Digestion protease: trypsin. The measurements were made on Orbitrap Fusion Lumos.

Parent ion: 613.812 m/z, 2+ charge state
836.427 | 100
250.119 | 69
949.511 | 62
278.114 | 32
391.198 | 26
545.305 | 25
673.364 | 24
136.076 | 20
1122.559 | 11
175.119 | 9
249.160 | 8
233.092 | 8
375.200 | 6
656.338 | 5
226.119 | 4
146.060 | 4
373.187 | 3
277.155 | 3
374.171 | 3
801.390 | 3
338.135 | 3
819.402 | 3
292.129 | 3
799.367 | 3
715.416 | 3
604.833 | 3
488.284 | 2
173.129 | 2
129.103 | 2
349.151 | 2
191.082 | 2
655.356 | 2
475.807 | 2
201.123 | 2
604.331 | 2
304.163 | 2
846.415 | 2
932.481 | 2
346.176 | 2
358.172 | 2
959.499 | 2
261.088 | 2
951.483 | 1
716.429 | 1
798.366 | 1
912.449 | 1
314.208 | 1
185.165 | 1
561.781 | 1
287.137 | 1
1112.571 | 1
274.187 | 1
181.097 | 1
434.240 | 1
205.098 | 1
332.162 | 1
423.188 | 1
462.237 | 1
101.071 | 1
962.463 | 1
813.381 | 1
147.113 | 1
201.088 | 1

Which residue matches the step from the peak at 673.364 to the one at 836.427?
Spacing 163.063 -> tyrosine (Y), residue mass 163.063.

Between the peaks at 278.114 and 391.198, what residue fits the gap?
The residue matching the gap of 113.084 is leucine or isoleucine (L/I), residue mass 113.084.

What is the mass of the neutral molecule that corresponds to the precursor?
Applying (m/z − 1.00728) × 2 yields 1225.609 Da.

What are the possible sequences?
NYIYQGIAER (0.99)

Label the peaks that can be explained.
y7 = 836.427 | a2 = 250.119 | y8 = 949.511 | b2 = 278.114 | b3 = 391.198 | y5 = 545.305 | y6 = 673.364 | immonium Y = 136.076 | y1 = 175.119 | int(YI-CO) = 249.160 | y3 = 375.200 | y6-NH3 = 656.338 | b3-H2O = 373.187 | int(YI) = 277.155 | b3-NH3 = 374.171 | y7-NH3 = 819.402 | int(YQ) = 292.129 | y4 = 488.284 | int(YQG) = 349.151 | y6-H2O = 655.356 | y2 = 304.163 | y8-NH3 = 932.481 | y3-NH3 = 358.172 | b2-NH3 = 261.088 | y2-NH3 = 287.137 | y9 = 1112.571 | int(IYQG) = 462.237 | immonium Q = 101.071 | int(AE) = 201.088

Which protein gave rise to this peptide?
16 kDa heat shock protein A (VC_0018, Q9KVX0), residues 84 to 93.

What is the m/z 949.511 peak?
At m/z 949.511: y8, corresponding to the last 8 residues (IYQGIAER), charge 1+.

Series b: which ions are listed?
b2 and b3.